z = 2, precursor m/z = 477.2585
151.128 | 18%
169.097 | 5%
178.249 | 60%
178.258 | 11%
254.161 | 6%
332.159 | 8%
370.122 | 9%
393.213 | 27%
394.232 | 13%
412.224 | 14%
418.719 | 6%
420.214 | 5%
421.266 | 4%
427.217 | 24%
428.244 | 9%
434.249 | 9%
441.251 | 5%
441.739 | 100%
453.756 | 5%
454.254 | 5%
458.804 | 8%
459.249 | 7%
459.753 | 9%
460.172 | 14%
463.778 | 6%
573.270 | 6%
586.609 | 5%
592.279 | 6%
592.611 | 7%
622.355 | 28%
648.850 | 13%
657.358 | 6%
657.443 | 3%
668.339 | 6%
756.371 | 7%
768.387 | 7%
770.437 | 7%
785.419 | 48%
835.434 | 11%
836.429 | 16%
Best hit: APYFKGTAV (99%)
PTMs: none
Calculated monoisotopic mass: 952.5018 Da
Error: +0.7 ppm
Explained intensity: 43%
Bonds covered: 4 of 8
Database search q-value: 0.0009
From protein: Thioredoxin-dependent peroxide reductase, mitochondrial (PRDX3, P30048)
Location: 69-77
Species: Homo sapiens
Order not shown by the fragments: F4-A8
Identified fragments: 441.739 y8++, 785.419 y7+, 622.355 y6+, 393.213 y7++, 836.429 b8+, 332.159 b3+, 768.387 y7-NH3+, 418.719 b8++, 169.097 b2+

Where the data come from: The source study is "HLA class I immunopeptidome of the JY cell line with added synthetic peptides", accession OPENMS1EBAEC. Biological source: Homo sapiens. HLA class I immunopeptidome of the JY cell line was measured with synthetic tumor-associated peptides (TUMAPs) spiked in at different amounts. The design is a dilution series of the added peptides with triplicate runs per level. Recorded for this sample: strain: JY cell line. Proteolytic digestion was not part of the sample preparation. The fragments were produced by CID.